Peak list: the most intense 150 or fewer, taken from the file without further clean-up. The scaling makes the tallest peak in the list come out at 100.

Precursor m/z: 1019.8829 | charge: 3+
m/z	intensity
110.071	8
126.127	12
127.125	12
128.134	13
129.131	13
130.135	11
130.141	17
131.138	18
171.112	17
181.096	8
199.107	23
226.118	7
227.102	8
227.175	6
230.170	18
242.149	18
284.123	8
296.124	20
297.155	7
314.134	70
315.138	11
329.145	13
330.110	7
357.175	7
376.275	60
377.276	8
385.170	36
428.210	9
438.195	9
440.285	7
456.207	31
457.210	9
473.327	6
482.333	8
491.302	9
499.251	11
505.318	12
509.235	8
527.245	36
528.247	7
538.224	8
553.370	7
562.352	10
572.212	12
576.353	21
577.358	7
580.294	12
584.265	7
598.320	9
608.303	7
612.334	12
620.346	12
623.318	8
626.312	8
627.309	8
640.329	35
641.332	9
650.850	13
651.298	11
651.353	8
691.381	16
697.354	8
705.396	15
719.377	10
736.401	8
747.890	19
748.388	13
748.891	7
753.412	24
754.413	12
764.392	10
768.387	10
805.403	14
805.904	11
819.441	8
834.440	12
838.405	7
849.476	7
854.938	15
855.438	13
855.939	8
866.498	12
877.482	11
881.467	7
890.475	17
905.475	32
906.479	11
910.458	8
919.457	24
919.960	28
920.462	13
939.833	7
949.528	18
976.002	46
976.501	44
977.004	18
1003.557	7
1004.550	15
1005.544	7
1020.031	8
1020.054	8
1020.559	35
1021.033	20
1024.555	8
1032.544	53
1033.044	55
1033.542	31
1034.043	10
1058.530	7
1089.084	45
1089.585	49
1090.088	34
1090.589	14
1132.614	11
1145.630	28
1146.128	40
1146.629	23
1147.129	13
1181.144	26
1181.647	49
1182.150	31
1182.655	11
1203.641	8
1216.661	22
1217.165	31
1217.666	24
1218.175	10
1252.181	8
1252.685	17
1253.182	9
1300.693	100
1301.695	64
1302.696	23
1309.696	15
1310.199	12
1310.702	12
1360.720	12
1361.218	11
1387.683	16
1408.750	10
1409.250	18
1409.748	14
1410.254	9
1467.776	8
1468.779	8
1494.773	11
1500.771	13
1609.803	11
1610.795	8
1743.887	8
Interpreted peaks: {"376.28": "y1", "505.32": "y2", "576.35": "y3", "705.40": "y4", "834.44": "y5", "905.48": "y6", "1004.55": "y7", "1203.64": "y9", "1300.69": "y10", "650.85": "y10^2", "719.38": "y11^2", "1494.77": "y12", "747.89": "y12^2", "1609.80": "y13", "805.40": "y13^2", "854.94": "y14^2", "919.46": "y15^2", "976.00": "y16^2", "1032.54": "y17^2", "1089.08": "y18^2", "1145.63": "y19^2", "1181.14": "y20^2", "1216.66": "y21^2", "1252.18": "y22^2", "1309.70": "y23^2", "1408.75": "y25^2", "242.15": "b3", "626.31": "b7", "697.35": "b8", "768.39": "b9", "881.47": "b10", "910.46": "y15-H2O^2", "608.30": "b7-H2O", "598.32": "a7", "171.11": "GL internal", "181.10": "PT-H2O internal", "199.11": "PT internal", "227.18": "LL internal", "296.12": "PTD-H2O internal", "297.16": "PAQ internal", "314.13": "PTD internal", "329.15": "DAAA internal", "385.17": "PTDA internal", "428.21": "QVAE internal", "456.21": "PTDAA internal", "527.25": "PTDAAA internal", "110.07": "imm. H", "230.17": "cleaved tag", "126.13": "tag reporter", "127.13": "tag reporter", "128.13": "tag reporter", "129.13": "tag reporter", "130.14": "tag reporter", "130.14": "tag reporter", "131.14": "tag reporter", "315.14": "PTD internal isotope", "377.28": "y1 isotope", "457.21": "PTDAA internal isotope", "528.25": "PTDAAA internal isotope", "577.36": "y3 isotope", "651.35": "y10^2 isotope", "748.39": "y12^2 isotope", "748.89": "y12^2 2nd isotope", "805.90": "y13^2 isotope", "855.44": "y14^2 isotope", "855.94": "y14^2 2nd isotope", "906.48": "y6 isotope", "919.96": "y15^2 isotope", "920.46": "y15^2 2nd isotope", "976.50": "y16^2 isotope", "977.00": "y16^2 2nd isotope", "1033.04": "y17^2 isotope", "1033.54": "y17^2 2nd isotope", "1034.04": "y17^2 3rd isotope", "1089.59": "y18^2 isotope", "1090.09": "y18^2 2nd isotope", "1090.59": "y18^2 3rd isotope", "1146.13": "y19^2 isotope", "1146.63": "y19^2 2nd isotope", "1147.13": "y19^2 3rd isotope", "1181.65": "y20^2 isotope", "1182.15": "y20^2 2nd isotope", "1182.66": "y20^2 3rd isotope", "1217.17": "y21^2 isotope", "1217.67": "y21^2 2nd isotope", "1218.18": "y21^2 3rd isotope", "1252.69": "y22^2 isotope", "1253.18": "y22^2 2nd isotope", "1301.70": "y10 isotope", "1302.70": "y10 2nd isotope", "1310.20": "y23^2 isotope", "1310.70": "y23^2 2nd isotope", "1409.25": "y25^2 isotope", "1409.75": "y25^2 2nd isotope", "1410.25": "y25^2 3rd isotope", "1610.80": "y13 isotope"}
Best hit: AGLPTDAAALLLIEVDGHPAQVAEEAEK(tmt)
P(correct): 99%
Mods: a TMT 6/10/11-plex tag on K28
Molecular formula: C132[13C]4H222N33[15N]O45
Precursor mass error: +1.2 ppm
Protein match: FAD-binding protein (DQK91_10490, A0A6P1ZFW2)
Position in protein: 267-294
Organism: Oceanidesulfovibrio marinus
Neutral mass: 3056.627 Da
Stretches of unproven order: A1-L3, P4-T5, A20-Q21

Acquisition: Species of origin: Oceanidesulfovibrio marinus. The sample: run type: fraction series; strain: CS1; material: cells. Digestion: trypsin. Recorded with HCD fragmentation (instrument: Q Exactive Plus).